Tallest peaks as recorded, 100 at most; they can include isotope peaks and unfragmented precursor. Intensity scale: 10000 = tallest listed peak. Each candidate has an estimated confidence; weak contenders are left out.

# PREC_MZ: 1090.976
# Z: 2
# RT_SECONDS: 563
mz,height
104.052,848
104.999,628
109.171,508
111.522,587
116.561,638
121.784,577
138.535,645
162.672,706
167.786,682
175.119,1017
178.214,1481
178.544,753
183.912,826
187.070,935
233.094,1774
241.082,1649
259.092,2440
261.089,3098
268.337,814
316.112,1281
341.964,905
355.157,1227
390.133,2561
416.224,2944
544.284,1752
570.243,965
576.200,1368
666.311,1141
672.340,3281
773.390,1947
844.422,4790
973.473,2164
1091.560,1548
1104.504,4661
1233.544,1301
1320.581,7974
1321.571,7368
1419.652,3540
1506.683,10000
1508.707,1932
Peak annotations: 175.119: y1 | 416.224: y4 | 544.284: y5 | 672.340: y7 | 773.390: y8 | 844.422: y9 | 973.473: y10 | 1104.504: y11 | 1233.544: y12 | 1320.581: y13 | 1419.652: y14 | 1506.683: y15 | 261.089: b2 | 390.133: b3 | 576.200: b5 | 233.094: a2 | 187.070: int(EG) | 241.082: int(EE-H2O) | 259.092: int(EE) | 316.112: int(EEG) | 104.052: immonium M
Best hit: MEEEGVSVSEMEATGAQGPSR [secure]
Monoisotopic mass: 2179.9362 Da

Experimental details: Digest: trypsin. Spectrometer: Orbitrap Fusion Lumos.